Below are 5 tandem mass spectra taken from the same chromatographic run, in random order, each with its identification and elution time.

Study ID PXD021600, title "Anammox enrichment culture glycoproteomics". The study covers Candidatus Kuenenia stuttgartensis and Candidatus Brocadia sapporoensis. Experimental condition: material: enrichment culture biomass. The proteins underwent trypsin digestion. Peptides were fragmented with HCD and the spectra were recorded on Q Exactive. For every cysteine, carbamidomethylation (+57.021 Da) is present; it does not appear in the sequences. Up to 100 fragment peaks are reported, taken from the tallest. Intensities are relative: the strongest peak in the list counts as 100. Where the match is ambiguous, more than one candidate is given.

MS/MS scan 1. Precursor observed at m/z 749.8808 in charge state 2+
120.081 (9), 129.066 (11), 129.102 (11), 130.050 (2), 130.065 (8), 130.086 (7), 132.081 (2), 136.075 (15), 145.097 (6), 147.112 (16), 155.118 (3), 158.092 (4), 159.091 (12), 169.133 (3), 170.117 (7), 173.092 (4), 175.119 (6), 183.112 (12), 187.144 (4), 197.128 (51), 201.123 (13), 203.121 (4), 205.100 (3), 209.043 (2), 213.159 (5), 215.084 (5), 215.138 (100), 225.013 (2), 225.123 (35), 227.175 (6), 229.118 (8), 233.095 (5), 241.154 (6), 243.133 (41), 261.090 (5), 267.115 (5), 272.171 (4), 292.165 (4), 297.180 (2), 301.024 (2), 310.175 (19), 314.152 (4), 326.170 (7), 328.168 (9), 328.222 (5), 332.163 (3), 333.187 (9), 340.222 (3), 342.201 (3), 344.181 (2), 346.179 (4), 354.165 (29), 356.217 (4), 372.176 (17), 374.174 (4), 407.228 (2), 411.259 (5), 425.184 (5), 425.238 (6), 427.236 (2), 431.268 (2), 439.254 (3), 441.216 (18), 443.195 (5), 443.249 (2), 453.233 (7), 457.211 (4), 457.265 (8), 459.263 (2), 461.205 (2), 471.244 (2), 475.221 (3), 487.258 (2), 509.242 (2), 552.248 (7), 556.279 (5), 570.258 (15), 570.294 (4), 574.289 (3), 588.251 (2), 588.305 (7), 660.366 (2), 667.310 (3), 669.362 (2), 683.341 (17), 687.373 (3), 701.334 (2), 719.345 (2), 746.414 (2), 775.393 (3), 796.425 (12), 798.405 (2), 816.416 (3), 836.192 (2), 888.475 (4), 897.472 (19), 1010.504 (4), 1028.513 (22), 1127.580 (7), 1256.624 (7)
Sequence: EIEVMTLLEMYK, probability 99%
Matched peaks: y1-H2O at 129.102 | y1-NH3 at 130.086 | Y immonium at 136.075 | y1 at 147.112 | int EV-CO at 201.123 | int MT-CO at 205.100 | int MT-H2O at 215.084 | a2 at 215.138 | b2-H2O at 225.123 | int LL at 227.175 | int EV at 229.118 | int MT at 233.095 | b2 at 243.133 | int EM at 261.090 | y2-H2O at 292.165 | y2 at 310.175 | int VMT-H2O at 314.152 | int MTL-H2O at 328.168 | int TLL at 328.222 | int VMT at 332.163 | int IEV at 342.201 | a3 at 344.181 | int MTL at 346.179 | b3-H2O at 354.165 | int LLE at 356.217 | b3 at 372.176 | int LEM at 374.174 | y3 at 441.216 | a4 at 443.249 | b4-H2O at 453.233 | int TLLE at 457.265 | int MTLL at 459.263 | int EVMT at 461.205 | b4 at 471.244 | int LLEM at 487.258 | y4-H2O at 552.248 | y4 at 570.258 | y5 at 683.341 | y6 at 796.425 | b7-H2O at 798.405 | b7 at 816.416 | y7 at 897.472 | y8-H2O at 1010.504 | y8 at 1028.513 | y9 at 1127.580 | y10 at 1256.624
RT: 35.9 min

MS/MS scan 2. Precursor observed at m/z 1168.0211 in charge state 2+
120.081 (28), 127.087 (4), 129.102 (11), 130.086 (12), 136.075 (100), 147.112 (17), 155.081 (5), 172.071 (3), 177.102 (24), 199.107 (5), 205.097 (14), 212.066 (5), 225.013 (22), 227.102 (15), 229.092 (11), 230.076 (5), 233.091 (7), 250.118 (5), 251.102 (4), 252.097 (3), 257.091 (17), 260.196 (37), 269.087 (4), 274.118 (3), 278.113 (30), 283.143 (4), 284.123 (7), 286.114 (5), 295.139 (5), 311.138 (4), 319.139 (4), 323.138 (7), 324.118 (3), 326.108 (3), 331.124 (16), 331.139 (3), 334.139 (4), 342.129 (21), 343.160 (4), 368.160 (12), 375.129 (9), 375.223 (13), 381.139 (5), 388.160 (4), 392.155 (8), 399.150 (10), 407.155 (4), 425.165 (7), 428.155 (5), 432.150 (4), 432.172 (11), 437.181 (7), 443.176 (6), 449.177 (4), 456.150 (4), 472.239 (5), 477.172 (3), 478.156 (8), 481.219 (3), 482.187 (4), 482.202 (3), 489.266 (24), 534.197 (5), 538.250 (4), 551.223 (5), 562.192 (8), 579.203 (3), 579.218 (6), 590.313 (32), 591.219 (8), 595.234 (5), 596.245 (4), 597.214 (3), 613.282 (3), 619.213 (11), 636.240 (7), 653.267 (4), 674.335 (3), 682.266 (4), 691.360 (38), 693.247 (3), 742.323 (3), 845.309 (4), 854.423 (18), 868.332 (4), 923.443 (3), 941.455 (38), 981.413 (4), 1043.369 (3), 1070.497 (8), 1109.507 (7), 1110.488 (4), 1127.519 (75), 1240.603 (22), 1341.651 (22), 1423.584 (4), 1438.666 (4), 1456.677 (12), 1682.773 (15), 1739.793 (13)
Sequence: GFYNNGPEDTIGESYTTNDLK, probability 99%
Matched peaks: F immonium at 120.081 | int GP-CO at 127.087 | y1-H2O at 129.102 | y1-NH3 at 130.086 | Y immonium at 136.075 | y1 at 147.112 | int GP at 155.081 | int NG at 172.071 | a2 at 177.102 | int PE-CO at 199.107 | b2 at 205.097 | int PE at 227.102 | int NN at 229.092 | int ND at 230.076 | int SY-H2O at 233.091 | int YN-CO at 250.118 | int SY at 251.102 | y2 at 260.196 | int YN at 278.113 | int FY-CO at 283.143 | int GPE at 284.123 | int NNG at 286.114 | int FY at 311.138 | int PED-H2O at 324.118 | int TND at 331.124 | int PED at 342.129 | int NDL at 343.160 | b3 at 368.160 | y3 at 375.223 | int YNN at 392.155 | int GPED at 399.150 | int TTND at 432.172 | int PEDT at 443.176 | int YNNG at 449.177 | y4-NH3 at 472.239 | b4 at 482.202 | y4 at 489.266 | b5-NH3 at 579.218 | y5 at 590.313 | b5 at 596.245 | int PEDTIG at 613.282 | b6-NH3 at 636.240 | b6 at 653.267 | y6-NH3 at 674.335 | y6 at 691.360 | y7 at 854.423 | y8-H2O at 923.443 | y8 at 941.455 | y9 at 1070.497 | y10-H2O at 1109.507 | y10-NH3 at 1110.488 | y10 at 1127.519 | y11 at 1240.603 | y12 at 1341.651 | y13-H2O at 1438.666 | y13 at 1456.677 | y15 at 1682.773 | y16 at 1739.793
RT: 23.9 min

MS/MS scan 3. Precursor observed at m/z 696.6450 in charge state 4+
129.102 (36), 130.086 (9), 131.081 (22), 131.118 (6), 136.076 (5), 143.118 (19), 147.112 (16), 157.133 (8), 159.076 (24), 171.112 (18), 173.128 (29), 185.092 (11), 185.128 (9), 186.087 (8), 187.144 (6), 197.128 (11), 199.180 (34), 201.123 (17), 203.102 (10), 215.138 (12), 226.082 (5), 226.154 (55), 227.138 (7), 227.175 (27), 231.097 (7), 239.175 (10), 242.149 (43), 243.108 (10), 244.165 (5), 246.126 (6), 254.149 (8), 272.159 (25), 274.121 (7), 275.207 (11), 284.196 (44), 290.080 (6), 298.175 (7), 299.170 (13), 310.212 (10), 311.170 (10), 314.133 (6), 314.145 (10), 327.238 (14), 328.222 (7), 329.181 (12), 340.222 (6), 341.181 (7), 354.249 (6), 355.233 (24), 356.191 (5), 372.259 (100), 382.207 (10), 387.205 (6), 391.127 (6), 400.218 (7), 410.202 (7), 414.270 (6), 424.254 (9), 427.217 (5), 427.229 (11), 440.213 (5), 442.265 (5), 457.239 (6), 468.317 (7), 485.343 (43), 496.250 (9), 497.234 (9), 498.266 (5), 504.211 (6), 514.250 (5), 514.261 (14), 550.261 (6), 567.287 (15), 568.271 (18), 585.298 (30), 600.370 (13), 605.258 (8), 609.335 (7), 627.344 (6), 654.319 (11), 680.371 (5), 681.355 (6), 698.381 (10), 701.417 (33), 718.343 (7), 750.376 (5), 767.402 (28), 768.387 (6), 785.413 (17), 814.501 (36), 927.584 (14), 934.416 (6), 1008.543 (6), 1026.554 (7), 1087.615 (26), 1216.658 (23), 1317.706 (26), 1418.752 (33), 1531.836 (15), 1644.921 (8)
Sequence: SALQNAISIAGILLTTECIITDIPKK, probability 99%
Matched peaks: y1-H2O at 129.102 | y1-NH3 at 130.086 | a2 at 131.081 | int GI-CO at 143.118 | y1 at 147.112 | int AL-CO at 157.133 | b2 at 159.076 | int GI at 171.112 | int IS-CO at 173.128 | int TT-H2O at 185.092 | int AL at 185.128 | int NA at 186.087 | int LT-CO at 187.144 | int LT-H2O at 197.128 | int IL-CO at 199.180 | int IS at 201.123 | int TT at 203.102 | int LT at 215.138 | int PK at 226.154 | int IL at 227.175 | int TE at 231.097 | int LQ at 242.149 | int QN at 243.108 | a3 at 244.165 | int CI-CO at 246.126 | b3-H2O at 254.149 | b3 at 272.159 | int CI at 274.121 | y2 at 275.207 | int GIL at 284.196 | int EC at 290.080 | int NAI at 299.170 | int LLT-H2O at 310.212 | int QNA at 314.145 | int LLT at 328.222 | int SIAG at 329.181 | y3-H2O at 354.249 | y3-NH3 at 355.233 | int LQN at 356.191 | y3 at 372.259 | b4-H2O at 382.207 | int CII at 387.205 | int TEC at 391.127 | b4 at 400.218 | int TDIP at 427.217 | int ALQN at 427.229 | y4-NH3 at 468.317 | y4 at 485.343 | b5-H2O at 496.250 | b5-NH3 at 497.234 | int TECI at 504.211 | b5 at 514.261 | b6-H2O at 567.287 | b6-NH3 at 568.271 | b6 at 585.298 | y5 at 600.370 | b7-H2O at 680.371 | b7-NH3 at 681.355 | b7 at 698.381 | y6 at 701.417 | b8-H2O at 767.402 | b8-NH3 at 768.387 | b8 at 785.413 | y7 at 814.501 | y8 at 927.584 | b11-H2O at 1008.543 | b11 at 1026.554 | y9 at 1087.615 | y10 at 1216.658 | y11 at 1317.706 | y12 at 1418.752 | y13 at 1531.836 | y14 at 1644.921
RT: 39.8 min

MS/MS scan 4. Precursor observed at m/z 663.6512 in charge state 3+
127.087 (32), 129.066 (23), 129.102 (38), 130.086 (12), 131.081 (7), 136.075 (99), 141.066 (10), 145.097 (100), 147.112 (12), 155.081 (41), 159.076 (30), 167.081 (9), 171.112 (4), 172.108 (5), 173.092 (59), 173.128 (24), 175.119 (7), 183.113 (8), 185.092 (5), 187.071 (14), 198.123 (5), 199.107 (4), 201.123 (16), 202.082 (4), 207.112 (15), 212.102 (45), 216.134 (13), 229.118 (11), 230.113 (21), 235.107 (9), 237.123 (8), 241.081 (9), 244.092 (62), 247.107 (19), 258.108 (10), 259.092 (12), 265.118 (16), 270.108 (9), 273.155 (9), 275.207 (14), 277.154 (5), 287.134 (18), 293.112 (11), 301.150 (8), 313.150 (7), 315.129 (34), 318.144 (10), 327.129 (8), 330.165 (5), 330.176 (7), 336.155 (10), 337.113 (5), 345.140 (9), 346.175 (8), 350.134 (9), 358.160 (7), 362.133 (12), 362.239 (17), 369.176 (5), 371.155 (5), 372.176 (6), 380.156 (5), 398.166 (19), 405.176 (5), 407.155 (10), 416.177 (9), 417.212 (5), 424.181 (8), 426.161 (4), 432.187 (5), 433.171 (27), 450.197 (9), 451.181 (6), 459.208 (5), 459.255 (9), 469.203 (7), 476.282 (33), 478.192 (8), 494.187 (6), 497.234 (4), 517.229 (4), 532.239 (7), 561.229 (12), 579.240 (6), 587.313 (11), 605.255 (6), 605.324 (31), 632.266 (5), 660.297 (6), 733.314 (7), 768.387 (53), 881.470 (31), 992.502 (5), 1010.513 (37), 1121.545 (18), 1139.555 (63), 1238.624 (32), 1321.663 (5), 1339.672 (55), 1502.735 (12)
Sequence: ATGADAYTVEELYENSKK, probability 99%
Matched peaks: int GA at 129.066 | y1-H2O at 129.102 | y1-NH3 at 130.086 | int TG-CO at 131.081 | Y immonium at 136.075 | int TG-H2O at 141.066 | a2 at 145.097 | y1 at 147.112 | b2-H2O at 155.081 | int TG at 159.076 | b2 at 173.092 | int TV-CO at 173.128 | int TV-H2O at 183.113 | int AD at 187.071 | int SK-H2O at 198.123 | int TV at 201.123 | int NS at 202.082 | int AY-CO at 207.112 | b3-H2O at 212.102 | int SK at 216.134 | int VE at 229.118 | b3 at 230.113 | int AY at 235.107 | int YT-CO at 237.123 | int EE-H2O at 241.081 | int EN at 244.092 | int YT-H2O at 247.107 | int ADA at 258.108 | int EE at 259.092 | int YT at 265.118 | a4 at 273.155 | y2 at 275.207 | int LY at 277.154 | int YE at 293.112 | b4 at 301.150 | int GADA at 315.129 | int AYT-H2O at 318.144 | int TVE at 330.165 | int NSK at 330.176 | int AYT at 336.155 | int TGAD at 345.140 | int DAY at 350.134 | int VEE at 358.160 | y3 at 362.239 | int EEL at 372.176 | b5-H2O at 398.166 | int YEN at 407.155 | b5 at 416.177 | int DAYT at 451.181 | int TVEE at 459.208 | y4-NH3 at 459.255 | b6-H2O at 469.203 | y4 at 476.282 | int YENS at 494.187 | y5-H2O at 587.313 | y5 at 605.324 | b7-H2O at 632.266 | b8-H2O at 733.314 | y6 at 768.387 | y7 at 881.470 | y8-H2O at 992.502 | y8 at 1010.513 | y9-H2O at 1121.545 | y9 at 1139.555 | y10 at 1238.624 | y11-H2O at 1321.663 | y11 at 1339.672 | y12 at 1502.735
RT: 21.2 min

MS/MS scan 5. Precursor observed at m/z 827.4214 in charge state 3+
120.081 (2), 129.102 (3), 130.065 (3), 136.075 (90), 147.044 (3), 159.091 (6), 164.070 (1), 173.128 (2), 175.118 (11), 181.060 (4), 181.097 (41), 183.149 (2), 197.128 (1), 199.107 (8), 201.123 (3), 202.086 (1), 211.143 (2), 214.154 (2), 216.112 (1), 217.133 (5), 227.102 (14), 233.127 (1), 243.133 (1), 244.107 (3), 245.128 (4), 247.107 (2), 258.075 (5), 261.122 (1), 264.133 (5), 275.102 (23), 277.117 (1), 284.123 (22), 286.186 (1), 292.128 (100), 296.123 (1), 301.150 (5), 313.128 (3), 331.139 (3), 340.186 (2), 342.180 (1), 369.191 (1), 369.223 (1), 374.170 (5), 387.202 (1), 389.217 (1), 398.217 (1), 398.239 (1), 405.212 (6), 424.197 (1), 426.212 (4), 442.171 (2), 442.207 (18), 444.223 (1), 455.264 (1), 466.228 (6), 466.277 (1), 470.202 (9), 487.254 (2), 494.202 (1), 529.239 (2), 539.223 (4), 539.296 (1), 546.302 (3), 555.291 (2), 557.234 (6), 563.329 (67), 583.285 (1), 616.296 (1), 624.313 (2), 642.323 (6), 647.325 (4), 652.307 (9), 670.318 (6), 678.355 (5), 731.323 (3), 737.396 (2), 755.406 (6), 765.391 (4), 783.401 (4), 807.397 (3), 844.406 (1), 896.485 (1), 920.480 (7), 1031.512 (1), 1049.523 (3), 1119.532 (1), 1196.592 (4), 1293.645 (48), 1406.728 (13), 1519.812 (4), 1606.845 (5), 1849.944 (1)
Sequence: YQIPEGWSILPFELEDPYKR, probability 99%
Matched peaks: F immonium at 120.081 | Y immonium at 136.075 | W immonium at 159.091 | int SI-CO at 173.128 | y1 at 175.118 | int IP-CO at 183.149 | int PE-CO at 199.107 | int SI at 201.123 | int IP at 211.143 | int GW-CO at 216.112 | int PF-CO at 217.133 | int PE at 227.102 | int PY-CO at 233.127 | int EL at 243.133 | int GW at 244.107 | int PF at 245.128 | int PY at 261.122 | a2 at 264.133 | b2-NH3 at 275.102 | int FE at 277.117 | int PEG at 284.123 | y2-NH3 at 286.186 | b2 at 292.128 | int GWS-H2O at 313.128 | int GWS at 331.139 | int IPE at 340.186 | int PFE at 374.170 | b3-H2O at 387.202 | int PYK at 389.217 | b3 at 405.212 | int GWSI at 444.223 | y3 at 466.277 | int PEGW at 470.202 | int LPFE at 487.254 | y4-NH3 at 546.302 | int PEGWS at 557.234 | y4 at 563.329 | int PFELE at 616.296 | y10++ at 647.325 | b6-H2O at 670.318 | y5 at 678.355 | int PFELED at 731.323 | y6 at 807.397 | y7 at 920.480 | y8-H2O at 1031.512 | y8 at 1049.523 | y9 at 1196.592 | y10 at 1293.645 | y11 at 1406.728 | y12 at 1519.812 | y13 at 1606.845 | y15 at 1849.944
RT: 35.4 min